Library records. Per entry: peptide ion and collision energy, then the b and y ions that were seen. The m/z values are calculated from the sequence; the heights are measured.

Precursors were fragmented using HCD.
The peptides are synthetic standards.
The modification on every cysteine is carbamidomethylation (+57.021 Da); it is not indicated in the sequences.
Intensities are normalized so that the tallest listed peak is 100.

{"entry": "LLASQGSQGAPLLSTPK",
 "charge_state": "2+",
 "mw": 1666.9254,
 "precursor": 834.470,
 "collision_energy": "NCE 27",
 "peak_list": [[147.113, 2, "y1"], [227.175, 64, "b2"], [244.166, 42, "y2"], [298.213, 31, "b3"], [345.213, 24, "y3"], [385.245, 14, "b4"], [432.245, 31, "y4"], [442.266, 3, "y9²⁺"], [513.303, 19, "b5"], [545.329, 19, "y5"], [570.325, 8, "b6"], [578.322, 2, "y12²⁺"], [642.351, 21, "y13²⁺"], [657.357, 5, "b7"], [685.867, 28, "y14²⁺"], [721.386, 25, "y15²⁺"], [755.466, 99, "y7"], [777.928, 6, "y16²⁺"], [785.415, 9, "b8"], [826.503, 21, "y8"], [842.437, 5, "b9"], [883.525, 87, "y9"], [913.474, 15, "b10"], [1010.527, 2, "b11"], [1011.583, 32, "y10"], [1098.615, 35, "y11"], [1123.611, 4, "b12"], [1155.637, 100, "y12"], [1236.695, 3, "b13"], [1283.695, 19, "y13"], [1323.727, 2, "b14"], [1370.727, 19, "y14"], [1424.774, 4, "b15"], [1441.765, 15, "y15"]]}

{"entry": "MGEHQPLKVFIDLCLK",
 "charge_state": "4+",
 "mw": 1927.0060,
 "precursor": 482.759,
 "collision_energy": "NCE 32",
 "peak_list": [[147.113, 37, "y1"], [189.069, 4, "b2"], [260.197, 24, "y2"], [292.118, 7, "b5²⁺"], [381.215, 8, "y6²⁺"], [420.228, 41, "y3"], [449.269, 7, "y11³⁺"], [454.749, 4, "y7²⁺"], [455.171, 15, "b4"], [461.234, 6, "b8²⁺"], [510.768, 11, "b9²⁺"], [533.312, 55, "y4"], [537.641, 16, "y13³⁺"], [568.331, 14, "y9²⁺"], [580.655, 3, "y14³⁺"], [583.229, 13, "b5"], [584.303, 10, "b10²⁺"], [599.662, 61, "y15³⁺"], [624.873, 3, "y10²⁺"], [648.339, 100, "y5"], [673.399, 32, "y11²⁺"], [698.358, 13, "b12²⁺"], [737.429, 16, "y12²⁺"], [761.423, 51, "y6"], [793.366, 6, "b7"], [805.958, 5, "y13²⁺"], [908.491, 59, "y7"], [1007.559, 28, "y8"], [1135.654, 3, "y9"]]}

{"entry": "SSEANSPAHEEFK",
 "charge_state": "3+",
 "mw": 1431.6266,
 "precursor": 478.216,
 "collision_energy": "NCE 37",
 "peak_list": [[147.113, 39, "y1"], [175.071, 42, "b2"], [294.181, 56, "y2"], [304.114, 5, "b3"], [345.166, 16, "y5²⁺"], [380.685, 6, "y6²⁺"], [423.224, 15, "y3"], [429.211, 46, "y7²⁺"], [472.727, 27, "y8²⁺"], [529.749, 5, "y9²⁺"], [552.266, 31, "y4"], [565.267, 14, "y10²⁺"], [689.325, 58, "y5"], [760.362, 34, "y6"], [857.415, 100, "y7"], [944.447, 31, "y8"], [1058.490, 11, "y9"], [1129.527, 4, "y10"]]}

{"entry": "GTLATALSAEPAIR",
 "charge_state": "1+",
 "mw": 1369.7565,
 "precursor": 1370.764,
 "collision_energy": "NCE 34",
 "peak_list": [[175.119, 38, "y1"], [272.160, 3, "b3"], [343.198, 3, "b4"], [444.245, 5, "b5"], [456.293, 100, "y4"], [515.282, 7, "b6"], [585.336, 4, "y5"], [628.366, 5, "b7"], [656.373, 4, "y6"], [715.398, 3, "b8"], [743.405, 4, "y7"], [856.489, 5, "y8"], [915.478, 5, "b10"], [927.526, 6, "y9"], [1212.695, 5, "y12"]]}

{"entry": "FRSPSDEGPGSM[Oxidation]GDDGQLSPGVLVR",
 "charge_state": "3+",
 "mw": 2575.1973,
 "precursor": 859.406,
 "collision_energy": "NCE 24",
 "peak_list": [[175.119, 9, "y1"], [274.187, 6, "y2"], [304.177, 11, "b2"], [320.711, 24, "y6²⁺"], [364.227, 6, "y7²⁺"], [387.271, 22, "y3"], [391.209, 6, "b3"], [484.798, 1, "y9²⁺"], [486.340, 2, "y4"], [487.222, 2, "b9²⁺"], [488.262, 2, "b4"], [515.733, 3, "b10²⁺"], [543.361, 6, "y5"], [559.249, 5, "b11²⁺"], [570.822, 1, "y11²⁺"], [575.294, 6, "b5"], [632.767, 7, "b12²⁺"], [640.414, 100, "y6"], [656.846, 2, "y13²⁺"], [661.278, 3, "b13²⁺"], [690.321, 17, "b6"], [718.791, 11, "b14²⁺"], [727.446, 91, "y7"], [730.364, 5, "y14²⁺"], [773.880, 4, "y15²⁺"], [776.304, 13, "b15²⁺"], [804.815, 9, "b16²⁺"], [819.363, 27, "b7"], [840.530, 61, "y8"], [850.917, 24, "y17²⁺"], [868.844, 42, "b17²⁺"], [876.385, 32, "b8"], [879.428, 22, "y18²⁺"], [925.386, 34, "b18²⁺"], [943.949, 2, "y19²⁺"], [968.589, 9, "y9"], [968.903, 24, "b19²⁺"], [1001.463, 1, "y20²⁺"], [1025.610, 15, "y10"], [1030.459, 8, "b10"], [1045.940, 1, "b21²⁺"], [1093.505, 3, "y22²⁺"], [1095.474, 4, "b22²⁺"], [1117.491, 9, "b11"], [1137.021, 3, "y23²⁺"], [1140.637, 12, "y11"], [1201.550, 2, "b24²⁺"], [1255.664, 3, "y12"], [1264.526, 6, "b12"], [1312.686, 9, "y13"], [1436.575, 3, "b14"], [1459.721, 3, "y14"], [1551.602, 2, "b15"], [1603.774, 1, "y16"], [1608.623, 2, "b16"], [1736.682, 2, "b17"], [1849.766, 1, "b18"], [1936.798, 2, "b19"]]}

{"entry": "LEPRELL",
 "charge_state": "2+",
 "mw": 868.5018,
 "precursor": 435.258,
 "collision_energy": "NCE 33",
 "peak_list": [[132.102, 4, "y1"], [243.134, 11, "b2"], [314.195, 5, "y5²⁺"], [496.288, 7, "b4"], [530.330, 2, "y4"], [625.330, 2, "b5"], [627.382, 100, "y5"], [738.414, 3, "b6"], [756.425, 5, "y6"]]}

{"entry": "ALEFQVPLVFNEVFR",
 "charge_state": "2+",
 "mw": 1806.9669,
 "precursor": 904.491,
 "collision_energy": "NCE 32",
 "peak_list": [[175.119, 5, "y1"], [185.128, 19, "b2"], [314.171, 16, "b3"], [322.187, 3, "y2"], [421.256, 4, "y3"], [461.239, 5, "b4"], [550.298, 1, "y4"], [560.811, 1, "y9²⁺"], [589.298, 4, "b5"], [664.341, 3, "y5"], [688.366, 3, "b6"], [811.410, 9, "y6"], [812.430, 4, "y13²⁺"], [910.478, 5, "y7"], [1023.562, 2, "y8"], [1120.615, 100, "y9"], [1219.683, 13, "y10"], [1347.742, 6, "y11"], [1494.810, 2, "y12"]]}